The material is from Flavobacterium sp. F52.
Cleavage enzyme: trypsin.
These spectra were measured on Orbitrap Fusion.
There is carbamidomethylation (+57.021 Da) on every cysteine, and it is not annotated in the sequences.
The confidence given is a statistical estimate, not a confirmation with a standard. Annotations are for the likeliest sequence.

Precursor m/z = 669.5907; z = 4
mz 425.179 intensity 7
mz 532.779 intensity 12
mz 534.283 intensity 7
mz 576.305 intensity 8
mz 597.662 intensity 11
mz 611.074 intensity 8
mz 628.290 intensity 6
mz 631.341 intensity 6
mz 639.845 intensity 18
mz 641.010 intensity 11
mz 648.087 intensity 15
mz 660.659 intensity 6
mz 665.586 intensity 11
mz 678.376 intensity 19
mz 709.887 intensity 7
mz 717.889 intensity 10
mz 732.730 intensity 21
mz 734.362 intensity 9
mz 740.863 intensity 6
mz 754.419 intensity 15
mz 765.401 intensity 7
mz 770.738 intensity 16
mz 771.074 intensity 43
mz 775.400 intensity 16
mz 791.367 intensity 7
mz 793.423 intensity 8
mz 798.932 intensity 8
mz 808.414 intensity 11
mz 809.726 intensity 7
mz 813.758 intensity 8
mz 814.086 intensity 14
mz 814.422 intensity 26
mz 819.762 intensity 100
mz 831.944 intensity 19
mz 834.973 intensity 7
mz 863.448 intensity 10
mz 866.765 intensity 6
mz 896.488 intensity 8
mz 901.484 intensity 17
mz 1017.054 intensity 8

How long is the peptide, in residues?
It has 22 residues.

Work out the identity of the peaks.
819.762 (y20 3+), 771.074 (y19 3+ 13C), 732.730 (y18 3+), 831.944 (y14 2+), 678.376 (y17 3+), 639.845 (y10 2+), 901.484 (y7), 775.400 (y13 2+), 770.738 (y19 3+), 754.419 (y6), 532.779 (y8 2+), 597.662 (y15 3+), 863.448 (y21 3+), 717.889 (y12 2+), 1017.054 (y17 2+), 425.179 (int FNY), 740.863 (b13-H2O 2+)

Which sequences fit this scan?
#1 SMFNYLEKLDGVTLYFNHEVKK (0.99)